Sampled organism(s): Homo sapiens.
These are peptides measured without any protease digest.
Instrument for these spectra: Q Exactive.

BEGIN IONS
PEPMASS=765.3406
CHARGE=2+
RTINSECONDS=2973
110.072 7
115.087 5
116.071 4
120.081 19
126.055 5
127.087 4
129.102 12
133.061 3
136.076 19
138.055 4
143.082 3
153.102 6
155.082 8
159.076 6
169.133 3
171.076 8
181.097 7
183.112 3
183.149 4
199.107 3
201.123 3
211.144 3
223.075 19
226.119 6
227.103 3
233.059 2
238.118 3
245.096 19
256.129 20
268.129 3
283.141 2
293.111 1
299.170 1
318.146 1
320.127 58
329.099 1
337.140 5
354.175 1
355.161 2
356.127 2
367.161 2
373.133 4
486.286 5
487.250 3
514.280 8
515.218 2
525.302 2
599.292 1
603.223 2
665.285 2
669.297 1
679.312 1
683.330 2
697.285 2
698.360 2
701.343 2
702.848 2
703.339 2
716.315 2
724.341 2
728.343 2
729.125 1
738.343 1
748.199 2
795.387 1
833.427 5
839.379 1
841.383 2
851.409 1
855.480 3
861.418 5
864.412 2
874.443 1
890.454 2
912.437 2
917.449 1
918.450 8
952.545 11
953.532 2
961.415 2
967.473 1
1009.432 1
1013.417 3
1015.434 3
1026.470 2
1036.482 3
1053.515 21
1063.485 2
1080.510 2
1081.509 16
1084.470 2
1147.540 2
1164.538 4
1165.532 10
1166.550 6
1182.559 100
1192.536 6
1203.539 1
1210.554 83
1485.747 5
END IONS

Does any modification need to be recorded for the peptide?
Yes, list oxidation on M12.

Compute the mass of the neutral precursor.
It comes to 1528.667 Da, via (m/z − 1.00728) × 2.

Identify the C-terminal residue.
Glycine (G)

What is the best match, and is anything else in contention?
RPPYPSYGYEPM[+15.9949]G (confidence 99%)

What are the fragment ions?
1182.559: a10, 1210.554: b10, 320.127: y3, 1053.515: a9, 256.129: y3-CH4SO, 223.075: y2, 136.076: imm(Y), 1081.509: b9, 918.450: b8, 514.280: b4, 159.076: y2-CH4SO, 1192.536: b10-H2O, 833.427: a7, 486.286: a4, 861.418: b7, 697.285: int PSYGYE, 698.360: b6, 890.454: a8

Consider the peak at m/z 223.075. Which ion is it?
The ion y2 gives the peak at m/z 223.075; it corresponds to the last 2 residues (MG), charge 1+.